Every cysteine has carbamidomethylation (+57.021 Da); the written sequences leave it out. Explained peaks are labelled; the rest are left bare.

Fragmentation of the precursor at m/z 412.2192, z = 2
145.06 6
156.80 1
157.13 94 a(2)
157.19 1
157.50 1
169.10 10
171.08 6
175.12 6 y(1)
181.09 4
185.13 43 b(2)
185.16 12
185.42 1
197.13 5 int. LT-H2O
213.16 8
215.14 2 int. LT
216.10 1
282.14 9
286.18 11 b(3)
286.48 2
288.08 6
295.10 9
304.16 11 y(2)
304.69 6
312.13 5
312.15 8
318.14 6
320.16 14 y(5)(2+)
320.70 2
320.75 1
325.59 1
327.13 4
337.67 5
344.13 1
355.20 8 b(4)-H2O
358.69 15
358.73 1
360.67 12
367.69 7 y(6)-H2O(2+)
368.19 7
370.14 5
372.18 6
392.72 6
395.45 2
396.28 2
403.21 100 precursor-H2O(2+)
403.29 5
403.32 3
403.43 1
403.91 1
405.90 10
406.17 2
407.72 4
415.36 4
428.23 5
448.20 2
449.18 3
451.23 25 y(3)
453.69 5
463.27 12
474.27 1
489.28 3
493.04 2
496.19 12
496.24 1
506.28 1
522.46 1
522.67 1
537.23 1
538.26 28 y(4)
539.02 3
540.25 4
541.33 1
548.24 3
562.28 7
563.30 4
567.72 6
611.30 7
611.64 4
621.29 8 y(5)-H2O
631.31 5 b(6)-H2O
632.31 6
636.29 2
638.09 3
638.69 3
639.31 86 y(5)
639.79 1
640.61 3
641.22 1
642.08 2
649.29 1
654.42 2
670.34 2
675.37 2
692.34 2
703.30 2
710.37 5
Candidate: ALTSFER [confident]
PTMs: none | Theoretical neutral mass: 822.4236 Da | Cleavages seen: 5 of 6 | From protein: Trifunctional enzyme subunit alpha, mitochondrial (HADHA, P40939) | Organism: Homo sapiens | Measured neutral mass: 822.424 Da

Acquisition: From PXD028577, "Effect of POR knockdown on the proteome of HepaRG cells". The origin of the sample is Homo sapiens. The sample: strain: HepaRG; material: differentiated HepaRG cells. The proteins underwent trypsin digestion. These spectra were measured on 6550 iFunnel Q-TOF LC/MS.